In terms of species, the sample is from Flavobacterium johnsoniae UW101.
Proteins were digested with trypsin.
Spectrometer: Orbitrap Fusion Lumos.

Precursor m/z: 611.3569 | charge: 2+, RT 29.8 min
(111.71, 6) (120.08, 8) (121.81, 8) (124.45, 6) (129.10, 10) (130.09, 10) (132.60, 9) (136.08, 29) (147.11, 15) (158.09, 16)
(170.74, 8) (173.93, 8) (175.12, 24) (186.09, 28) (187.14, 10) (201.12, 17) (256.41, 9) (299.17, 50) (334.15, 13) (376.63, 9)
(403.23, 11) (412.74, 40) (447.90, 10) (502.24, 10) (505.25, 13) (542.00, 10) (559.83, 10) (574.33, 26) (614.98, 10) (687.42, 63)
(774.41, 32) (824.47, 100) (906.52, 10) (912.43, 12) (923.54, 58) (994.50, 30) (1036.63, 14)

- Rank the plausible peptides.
    NALVHLTNALR 99%

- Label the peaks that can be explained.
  {"y1": 175.12, "y5": 574.33, "y6": 687.42, "y7": 824.47, "y7^2": 412.74, "y8": 923.54, "y9": 1036.63, "b2": 186.09, "b3": 299.17, "y8-NH3": 906.52, "a2": 158.09}